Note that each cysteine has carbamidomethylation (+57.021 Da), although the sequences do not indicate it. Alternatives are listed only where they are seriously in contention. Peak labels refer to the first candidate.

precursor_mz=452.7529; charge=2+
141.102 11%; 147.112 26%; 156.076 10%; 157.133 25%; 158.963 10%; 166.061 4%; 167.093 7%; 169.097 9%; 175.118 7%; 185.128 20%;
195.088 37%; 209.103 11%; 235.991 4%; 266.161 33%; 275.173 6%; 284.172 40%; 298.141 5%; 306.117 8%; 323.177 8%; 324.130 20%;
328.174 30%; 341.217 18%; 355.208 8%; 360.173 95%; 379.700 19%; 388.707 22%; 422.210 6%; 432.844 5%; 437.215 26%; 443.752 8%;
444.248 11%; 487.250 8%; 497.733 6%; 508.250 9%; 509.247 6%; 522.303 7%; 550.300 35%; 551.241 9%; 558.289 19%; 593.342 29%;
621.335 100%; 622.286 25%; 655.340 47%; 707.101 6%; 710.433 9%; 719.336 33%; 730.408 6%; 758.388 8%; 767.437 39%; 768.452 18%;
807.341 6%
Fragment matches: 147.11 is y1, 284.17 is y2, 355.21 is y3, 767.44 is y7, 195.09 is b2, 324.13 is b3, 437.22 is b4, 550.30 is b5, 621.34 is b6, 758.39 is b7, 379.70 is b7++, 266.16 is y2-H2O, 306.12 is b3-H2O, 167.09 is a2, 522.30 is a5, 593.34 is a6, 443.75 is prec-H2O++, 157.13 is internal LA-CO, 185.13 is internal LA, 209.10 is internal AH
Proposed sequence: HGELLAHK [0.99]
Chemical formula: C40H65N13O11
Mass error: -1.5 ppm
Share of listed intensity explained: 52%
Bonds covered: 7 of 7
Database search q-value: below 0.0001
From protein: Adenylate cyclase (cyaA, Q6MNW4)
Position in protein: 210-217
Measured neutral mass: 903.491 Da
Stretches of unproven order: none

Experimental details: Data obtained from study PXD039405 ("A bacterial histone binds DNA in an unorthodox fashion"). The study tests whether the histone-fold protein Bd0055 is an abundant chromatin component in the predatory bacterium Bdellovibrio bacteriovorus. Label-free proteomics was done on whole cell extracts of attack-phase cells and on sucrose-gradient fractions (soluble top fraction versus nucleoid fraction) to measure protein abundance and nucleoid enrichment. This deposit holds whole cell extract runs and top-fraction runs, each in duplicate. Experimental condition: organism: Bdellovibrio bacteriovorus; material: cells; extract: whole cell extract; method: Q Exactive, HCD, 120 min gradient. Digestion: trypsin. Fragmentation was carried out by HCD.